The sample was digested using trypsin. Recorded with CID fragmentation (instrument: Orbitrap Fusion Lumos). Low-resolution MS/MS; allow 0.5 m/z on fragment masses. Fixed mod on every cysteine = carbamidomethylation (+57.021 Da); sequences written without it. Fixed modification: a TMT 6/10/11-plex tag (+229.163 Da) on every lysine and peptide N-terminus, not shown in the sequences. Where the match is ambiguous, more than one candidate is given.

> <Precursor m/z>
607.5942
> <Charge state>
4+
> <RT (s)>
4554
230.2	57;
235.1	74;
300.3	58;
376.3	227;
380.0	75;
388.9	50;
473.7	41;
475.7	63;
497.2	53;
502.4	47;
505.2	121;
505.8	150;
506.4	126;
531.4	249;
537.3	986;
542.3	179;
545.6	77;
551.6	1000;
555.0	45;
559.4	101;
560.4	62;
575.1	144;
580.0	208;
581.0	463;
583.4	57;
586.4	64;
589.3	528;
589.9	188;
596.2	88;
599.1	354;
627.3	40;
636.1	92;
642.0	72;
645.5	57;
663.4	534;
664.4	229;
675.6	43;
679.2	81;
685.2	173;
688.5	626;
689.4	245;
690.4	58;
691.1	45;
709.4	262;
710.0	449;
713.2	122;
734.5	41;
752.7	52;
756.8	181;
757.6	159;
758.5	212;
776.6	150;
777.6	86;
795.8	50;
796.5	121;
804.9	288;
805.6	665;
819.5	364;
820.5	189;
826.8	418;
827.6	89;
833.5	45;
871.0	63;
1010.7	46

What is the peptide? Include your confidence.
ESIEMPSGKPHLGTEK
Certainty: 99%
Other possibilities: n/a

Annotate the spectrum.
{"y1": 376.3, "y5^2": 388.9, "y11^3": 537.3, "b11^3": 551.6, "b3": 559.4, "y12^3": 581.0, "b12^3": 589.3, "y4-H2O": 645.5, "y4": 663.4, "y4 iso1": 664.4, "b4": 688.5, "b4 iso1": 689.4, "b9^2": 709.4, "y9^2": 713.2, "y10^2": 756.8, "y5": 776.6, "y5 iso1": 777.6, "y11^2": 804.9, "b5": 819.5, "b5 iso1": 820.5, "b11^2": 826.8, "y7": 1010.7}

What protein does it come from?
CCR4-NOT transcription complex subunit 6 (CNOT6, Q9ULM6), residues 337 to 352.

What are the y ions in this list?
y1, y4, y5, y7, y9, y10, y11 and y12.